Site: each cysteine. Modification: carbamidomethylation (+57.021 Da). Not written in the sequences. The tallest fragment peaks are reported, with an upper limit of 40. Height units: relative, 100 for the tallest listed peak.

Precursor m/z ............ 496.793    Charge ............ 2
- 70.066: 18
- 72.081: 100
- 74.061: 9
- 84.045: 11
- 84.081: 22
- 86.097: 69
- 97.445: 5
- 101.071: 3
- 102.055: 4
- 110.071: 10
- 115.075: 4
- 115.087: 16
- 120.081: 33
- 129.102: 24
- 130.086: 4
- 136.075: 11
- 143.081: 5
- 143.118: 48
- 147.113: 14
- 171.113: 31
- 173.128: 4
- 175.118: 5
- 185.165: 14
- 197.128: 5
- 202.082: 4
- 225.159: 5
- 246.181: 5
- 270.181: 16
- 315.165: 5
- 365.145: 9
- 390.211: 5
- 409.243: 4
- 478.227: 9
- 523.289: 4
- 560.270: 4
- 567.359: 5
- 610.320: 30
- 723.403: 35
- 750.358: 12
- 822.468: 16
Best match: GLVLSNYVK (confidence 0.99)
Cleavages seen: 7 of 8
Organism: Plasmodium berghei
Ions assigned:
m/z 72.081: Imm-V
m/z 84.081: Imm-K-NH3
m/z 86.097: Imm-L/I
m/z 129.102: y1-H2O
m/z 130.086: y1-NH3
m/z 136.075: Imm-Y
m/z 143.118: a2
m/z 147.113: y1
m/z 171.113: b2
m/z 202.082: int SN
m/z 246.181: y2
m/z 270.181: b3
m/z 315.165: int LSN
m/z 365.145: int SNY
m/z 409.243: y3
m/z 478.227: int LSNY
m/z 523.289: y4
m/z 610.320: y5
m/z 723.403: y6
m/z 822.468: y7

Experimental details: Proteins were cut into peptides with trypsin. The experiment used Q Exactive Plus as its mass spectrometer.